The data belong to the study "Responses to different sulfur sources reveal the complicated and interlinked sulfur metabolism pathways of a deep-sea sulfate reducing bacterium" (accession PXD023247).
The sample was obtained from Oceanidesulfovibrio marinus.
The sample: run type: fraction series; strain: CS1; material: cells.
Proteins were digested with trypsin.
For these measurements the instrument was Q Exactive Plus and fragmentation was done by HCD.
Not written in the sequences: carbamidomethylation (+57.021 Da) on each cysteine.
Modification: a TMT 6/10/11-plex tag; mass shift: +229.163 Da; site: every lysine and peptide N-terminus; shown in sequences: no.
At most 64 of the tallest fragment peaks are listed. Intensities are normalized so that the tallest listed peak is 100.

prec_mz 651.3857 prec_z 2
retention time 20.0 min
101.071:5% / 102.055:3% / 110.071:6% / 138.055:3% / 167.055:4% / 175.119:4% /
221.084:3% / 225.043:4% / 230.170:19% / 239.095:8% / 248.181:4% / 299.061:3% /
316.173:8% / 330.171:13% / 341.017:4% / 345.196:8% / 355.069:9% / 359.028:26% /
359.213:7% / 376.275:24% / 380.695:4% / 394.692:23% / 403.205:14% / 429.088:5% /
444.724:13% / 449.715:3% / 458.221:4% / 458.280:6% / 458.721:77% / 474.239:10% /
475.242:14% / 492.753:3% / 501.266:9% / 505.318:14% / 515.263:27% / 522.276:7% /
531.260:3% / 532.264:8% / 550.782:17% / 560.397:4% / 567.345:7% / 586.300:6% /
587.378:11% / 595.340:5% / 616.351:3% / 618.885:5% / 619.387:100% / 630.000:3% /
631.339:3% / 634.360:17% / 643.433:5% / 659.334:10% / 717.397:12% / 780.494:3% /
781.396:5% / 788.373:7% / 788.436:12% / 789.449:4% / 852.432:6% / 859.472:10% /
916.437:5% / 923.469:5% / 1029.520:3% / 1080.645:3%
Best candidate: DLHM[+15.9949]AIK
Probability correct: 0.90
Mods: oxidation on M4 | Monoisotopic mass: 1300.7579 Da | Mass error: -0.8 ppm | Cleavages seen: 5 of 6 | Order not fixed by the main ion series: A5-I6
Assigned peaks: 376.275 = y1, 560.397 = y3, 345.196 = b1, 458.280 = b2, 595.340 = b3, 643.433 = y4-CH4SO, 780.494 = y5-CH4SO, 567.345 = a3, 619.387 = precursor-CH4SO++, 110.071 = Imm-H, 230.170 = intact tag
Probably mixed in: EYHEQLAAM[+15.9949]EEK, charge 3, m/z 651.33; its peaks: 505.318 = y2, 522.276 = b2, 634.360 = y3, 659.334 = b3, 781.396 = y4, 788.373 = b4, 852.432 = y5, 916.437 = b5, 923.469 = y6, 1029.520 = b6